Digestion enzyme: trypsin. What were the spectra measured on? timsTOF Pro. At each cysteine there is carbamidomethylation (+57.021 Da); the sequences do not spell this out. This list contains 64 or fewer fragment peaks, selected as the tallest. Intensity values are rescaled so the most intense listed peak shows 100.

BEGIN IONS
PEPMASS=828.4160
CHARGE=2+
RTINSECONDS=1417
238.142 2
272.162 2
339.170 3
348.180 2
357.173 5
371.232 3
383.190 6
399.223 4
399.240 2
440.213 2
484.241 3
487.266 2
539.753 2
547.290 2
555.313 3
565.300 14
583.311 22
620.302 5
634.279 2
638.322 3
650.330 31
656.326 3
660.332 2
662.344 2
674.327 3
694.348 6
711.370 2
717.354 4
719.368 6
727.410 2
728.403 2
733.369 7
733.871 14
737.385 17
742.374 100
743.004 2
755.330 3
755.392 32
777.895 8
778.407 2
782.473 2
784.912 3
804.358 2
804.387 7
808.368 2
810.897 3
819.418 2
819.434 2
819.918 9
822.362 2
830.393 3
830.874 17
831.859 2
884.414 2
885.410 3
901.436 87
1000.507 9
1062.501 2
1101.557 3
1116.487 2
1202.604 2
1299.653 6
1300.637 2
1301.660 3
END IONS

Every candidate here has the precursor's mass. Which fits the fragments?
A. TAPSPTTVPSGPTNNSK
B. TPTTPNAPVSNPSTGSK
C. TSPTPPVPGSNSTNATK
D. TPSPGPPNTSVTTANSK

A: TAPSPTTVPSGPTNNSK. For the b and y ions, the match counts are 14 for A, 1 for B, 3 for C and 3 for D.

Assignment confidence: 0.99
Assignments:
660.332,y_6
717.354,y_7
804.387,y_8
901.436,y_9
1000.507,y_10
1101.557,y_11
1202.604,y_12
1299.653,y_13
650.330,y_13^2
742.374,y_15^2
777.895,y_16^2
357.173,b_4
656.326,b_7
755.392,b_8
884.414,y_9-17
733.369,y_15-18^2
339.170,b_4-18
737.385,b_8-18
819.418,prec-18^2
383.190,internal-PSPT
399.223,internal-PTTV
440.213,internal-PSGPT
484.241,internal-PSPTT
583.311,internal-PSPTTV